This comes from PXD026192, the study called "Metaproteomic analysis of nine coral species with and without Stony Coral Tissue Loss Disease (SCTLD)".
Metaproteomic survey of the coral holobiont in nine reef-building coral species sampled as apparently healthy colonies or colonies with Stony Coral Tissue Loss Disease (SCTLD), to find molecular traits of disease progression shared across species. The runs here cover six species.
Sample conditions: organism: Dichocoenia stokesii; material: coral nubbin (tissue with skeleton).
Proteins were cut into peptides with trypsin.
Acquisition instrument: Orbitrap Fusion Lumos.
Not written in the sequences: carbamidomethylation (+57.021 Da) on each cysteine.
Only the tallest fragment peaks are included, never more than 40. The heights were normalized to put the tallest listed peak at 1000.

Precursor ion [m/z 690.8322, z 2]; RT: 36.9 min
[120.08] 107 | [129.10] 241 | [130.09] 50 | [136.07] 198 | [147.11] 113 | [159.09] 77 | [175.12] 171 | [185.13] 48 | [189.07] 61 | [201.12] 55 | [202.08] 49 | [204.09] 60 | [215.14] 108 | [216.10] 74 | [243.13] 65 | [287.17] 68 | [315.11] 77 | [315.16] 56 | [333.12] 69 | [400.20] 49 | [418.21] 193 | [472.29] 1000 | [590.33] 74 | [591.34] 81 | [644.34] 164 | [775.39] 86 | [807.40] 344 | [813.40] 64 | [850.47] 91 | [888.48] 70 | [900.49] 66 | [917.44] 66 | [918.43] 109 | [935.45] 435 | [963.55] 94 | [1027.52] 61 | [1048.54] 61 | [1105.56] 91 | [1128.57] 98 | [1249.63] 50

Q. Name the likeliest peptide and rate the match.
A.
* MGSGIQYGDPSLR - high, 99%

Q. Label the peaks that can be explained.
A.
y1 175.12
y4 472.29
y6 644.34
y7 807.40
y8 935.45
y9 1048.54
y10 1105.56
y12 1249.63
b2 189.07
b4 333.12
y8-H2O 917.44
y8-NH3 918.43
b4-H2O 315.11
SL internal 201.12
GSG internal 202.08
GSGI internal 315.16
Imm-Y 136.07

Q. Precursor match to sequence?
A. Theory gives m/z 690.8325; the error is then -0.4 ppm.

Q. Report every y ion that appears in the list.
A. y1, y4, y6, y7, y8, y9, y10 and y12.

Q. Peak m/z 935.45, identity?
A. You are looking at y8 at m/z 935.45, which corresponds to the last 8 residues (QYGDPSLR), charge 1+.

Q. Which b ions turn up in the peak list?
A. b2 and b4.